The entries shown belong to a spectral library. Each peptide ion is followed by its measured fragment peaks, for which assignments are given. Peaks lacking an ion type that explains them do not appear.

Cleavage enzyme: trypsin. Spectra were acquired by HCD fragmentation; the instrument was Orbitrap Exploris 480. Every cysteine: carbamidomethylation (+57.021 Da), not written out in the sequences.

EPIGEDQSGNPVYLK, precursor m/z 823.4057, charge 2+
423.2596 100 "y3", 1306.6281 96 "y12", 619.3805 94 "y5", 1120.5619 93 "y10", 877.4814 85 "y8", 147.1128 72 "y1", 260.1962 64 "y2", 379.1974 55 "b4-H2O", 790.4486 49 "y7", 508.2393 46 "b5-H2O"
300.1535 40 "int IGE", 209.0915 37 "b2-H2O", 1005.5338 34 "y9", 129.1022 33 "y1-H2O", 187.0708 30 "int GE", 199.1076 29 "a2", 988.5083 28 "y9-NH3", 136.0757 28 "immonium Y", 227.1018 23 "b2", 1027.4279 22 "b10"
1249.5946 20 "y11", 838.3542 20 "b8-H2O", 322.1775 20 "b3-H2O", 623.2595 19 "b6-H2O", 130.0863 17 "y1-NH3", 759.3862 17 "y14++ iso1", 758.8854 17 "y14++", 302.0967 15 "int GED", 1103.5275 14 "y10-NH3", 415.1803 13 "int IGED"
733.4197 13 "y6", 171.1117 12 "int IG", 244.0910 12 "int DQ", 751.3204 12 "b7-H2O", 102.0548 11 "a1", 814.8828 11 "p-NH3++", 360.1904 11 "int PVY", 1009.4215 11 "b10-H2O"
Estimated confidence: 0.99